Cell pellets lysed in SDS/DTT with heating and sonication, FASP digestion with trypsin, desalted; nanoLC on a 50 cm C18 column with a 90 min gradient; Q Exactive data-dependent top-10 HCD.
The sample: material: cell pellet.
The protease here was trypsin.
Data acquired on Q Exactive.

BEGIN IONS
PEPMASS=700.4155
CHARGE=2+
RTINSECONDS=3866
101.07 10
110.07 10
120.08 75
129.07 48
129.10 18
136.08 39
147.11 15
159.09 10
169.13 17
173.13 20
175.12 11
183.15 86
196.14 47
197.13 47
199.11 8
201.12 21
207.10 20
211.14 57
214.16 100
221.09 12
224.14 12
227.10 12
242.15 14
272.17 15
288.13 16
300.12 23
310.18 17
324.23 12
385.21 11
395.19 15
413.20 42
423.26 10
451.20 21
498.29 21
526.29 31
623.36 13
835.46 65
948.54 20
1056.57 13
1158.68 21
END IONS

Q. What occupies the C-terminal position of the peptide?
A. K = lysine.

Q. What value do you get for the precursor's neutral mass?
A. Using (m/z − 1.00728) × 2, the mass is 1398.816 Da.

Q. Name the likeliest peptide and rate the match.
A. QIPILPDSLIYK (0.99)

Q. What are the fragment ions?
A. a1 (101.07); y1-H2O (129.10); Imm-Y (136.08); y1 (147.11); a2 (214.16); b2-H2O (224.14); b2 (242.15); internal PDS (300.12); y2 (310.18); internal IPI (324.23); internal LPDS (413.20); y3 (423.26); internal PDSLI (526.29); y7 (835.46); y8 (948.54); y10 (1158.68)

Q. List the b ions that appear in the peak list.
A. b2.

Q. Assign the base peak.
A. Peak at m/z 214.16, assigned a2: the first 2 residues (QI), charge 1+, minus CO.

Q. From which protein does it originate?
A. Threonine synthase N-terminal domain-containing protein (HMPREF9195_01787, A0AA87TFW7, Treponema medium), residues 37 to 48.